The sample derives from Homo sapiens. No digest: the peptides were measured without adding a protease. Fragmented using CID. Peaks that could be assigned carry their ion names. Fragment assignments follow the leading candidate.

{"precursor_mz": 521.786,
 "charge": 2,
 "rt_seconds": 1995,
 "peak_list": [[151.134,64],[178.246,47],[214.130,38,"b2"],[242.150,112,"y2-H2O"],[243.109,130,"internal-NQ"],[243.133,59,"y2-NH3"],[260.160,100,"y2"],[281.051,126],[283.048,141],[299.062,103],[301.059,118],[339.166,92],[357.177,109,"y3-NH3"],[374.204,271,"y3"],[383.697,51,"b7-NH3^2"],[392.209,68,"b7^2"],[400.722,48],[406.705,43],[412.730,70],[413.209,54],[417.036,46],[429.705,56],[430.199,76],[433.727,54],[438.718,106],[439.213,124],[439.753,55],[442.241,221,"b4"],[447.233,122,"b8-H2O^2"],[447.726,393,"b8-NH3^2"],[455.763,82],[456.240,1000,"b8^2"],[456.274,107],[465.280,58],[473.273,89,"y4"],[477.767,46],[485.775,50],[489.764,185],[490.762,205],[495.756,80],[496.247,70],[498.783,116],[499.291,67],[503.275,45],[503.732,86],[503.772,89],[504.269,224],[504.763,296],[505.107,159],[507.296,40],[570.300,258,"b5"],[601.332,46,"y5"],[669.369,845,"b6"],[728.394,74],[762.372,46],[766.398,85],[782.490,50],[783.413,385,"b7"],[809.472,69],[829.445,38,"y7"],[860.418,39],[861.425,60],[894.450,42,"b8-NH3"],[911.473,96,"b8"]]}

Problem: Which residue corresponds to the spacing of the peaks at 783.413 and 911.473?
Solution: The interval measures 128.060 and matches glutamine (Q), residue mass 128.059.

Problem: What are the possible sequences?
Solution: GRIDQVNQL - confident

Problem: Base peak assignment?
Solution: Peak at m/z 456.240, assigned b8^2: the first 8 residues (GRIDQVNQ), charge 2+.

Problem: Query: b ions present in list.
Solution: b2, b4, b5, b6, b7 and b8.